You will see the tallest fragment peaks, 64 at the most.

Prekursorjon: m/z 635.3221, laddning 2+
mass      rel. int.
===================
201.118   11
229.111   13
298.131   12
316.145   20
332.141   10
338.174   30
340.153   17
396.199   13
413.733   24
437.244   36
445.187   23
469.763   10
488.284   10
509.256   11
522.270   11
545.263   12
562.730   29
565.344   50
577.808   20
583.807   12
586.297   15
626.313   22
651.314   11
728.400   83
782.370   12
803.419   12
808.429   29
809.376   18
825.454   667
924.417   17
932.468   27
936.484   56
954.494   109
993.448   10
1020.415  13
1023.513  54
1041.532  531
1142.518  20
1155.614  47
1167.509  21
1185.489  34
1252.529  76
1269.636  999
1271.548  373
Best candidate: DISEPYKVYR [0.99]
Modified residues: none | Chemical formula: C58H88N14O18 | Calculated monoisotopic mass: 1268.6401 Da | Precursor mass error: -8.2 ppm | Bond coverage: 8 of 9 | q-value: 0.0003 | Protein: Interferon regulatory factor 8 (IRF8, Q02556) | Stretches of unproven order: Y9-R10
Assignments: 201.118 (a2); 229.111 (b2); 298.131 (b3-H2O); 316.145 (b3); 338.174 (y2); 437.244 (y3); 445.187 (b4); 488.284 (int PYKV); 565.344 (y4); 577.808 (y9++); 626.313 (precursor-H2O++); 728.400 (y5); 808.429 (y6-NH3); 825.454 (y6); 932.468 (b8); 936.484 (y7-H2O); 954.494 (y7); 1023.513 (y8-H2O); 1041.532 (y8); 1269.636 (precursor)

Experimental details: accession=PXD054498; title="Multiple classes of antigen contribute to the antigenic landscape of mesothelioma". Species of origin: Homo sapiens. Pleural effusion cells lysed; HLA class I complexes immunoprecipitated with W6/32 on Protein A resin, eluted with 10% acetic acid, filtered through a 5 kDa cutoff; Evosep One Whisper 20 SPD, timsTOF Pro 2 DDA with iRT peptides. No protease digestion was performed before the peptides were measured. Recorded on Bruker Daltonics timsTOF series.